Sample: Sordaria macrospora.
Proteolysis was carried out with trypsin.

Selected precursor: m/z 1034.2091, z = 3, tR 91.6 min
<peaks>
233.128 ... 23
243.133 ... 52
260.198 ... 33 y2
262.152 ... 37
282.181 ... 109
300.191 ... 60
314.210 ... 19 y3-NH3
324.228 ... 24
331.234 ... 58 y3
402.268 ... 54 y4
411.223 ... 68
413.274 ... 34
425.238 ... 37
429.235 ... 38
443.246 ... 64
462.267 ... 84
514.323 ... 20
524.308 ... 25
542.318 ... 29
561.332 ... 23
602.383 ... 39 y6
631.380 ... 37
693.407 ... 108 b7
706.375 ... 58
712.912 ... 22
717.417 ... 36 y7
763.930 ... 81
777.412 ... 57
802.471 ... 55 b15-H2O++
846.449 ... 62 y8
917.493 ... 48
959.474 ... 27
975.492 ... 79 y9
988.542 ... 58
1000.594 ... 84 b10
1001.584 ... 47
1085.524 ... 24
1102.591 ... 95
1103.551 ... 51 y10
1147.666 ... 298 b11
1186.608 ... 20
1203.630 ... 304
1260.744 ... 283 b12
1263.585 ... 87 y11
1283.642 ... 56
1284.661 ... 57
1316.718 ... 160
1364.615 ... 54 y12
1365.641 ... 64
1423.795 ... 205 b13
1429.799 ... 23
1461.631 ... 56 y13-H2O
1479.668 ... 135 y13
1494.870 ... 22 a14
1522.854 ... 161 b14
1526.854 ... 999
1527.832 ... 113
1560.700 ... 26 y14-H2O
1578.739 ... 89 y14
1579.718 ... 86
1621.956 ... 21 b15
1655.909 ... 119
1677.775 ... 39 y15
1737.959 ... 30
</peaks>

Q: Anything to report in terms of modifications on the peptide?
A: Yes, modified as follows: carbamidomethylation on C18.

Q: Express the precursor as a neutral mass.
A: Multiplying (m/z − 1.00728) by 3 gives a neutral mass of 3099.605 Da.

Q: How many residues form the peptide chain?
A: 28 amino acid residues.

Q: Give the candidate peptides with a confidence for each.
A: LSRPAPAPPIFLYVVDTC[+57.0215]QEEDSLAALK
How sure: 0.99
Alternative assignments: -

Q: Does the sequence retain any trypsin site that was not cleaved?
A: There are none.

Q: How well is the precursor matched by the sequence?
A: Calc. m/z 1034.2056, error +3.4 ppm.

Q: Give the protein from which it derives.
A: Protein transport protein SEC23 (SMACR_04008, A0A8S8ZPE0), residues 122 to 149.

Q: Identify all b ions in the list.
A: b7, b10, b11, b12, b13, b14 and b15.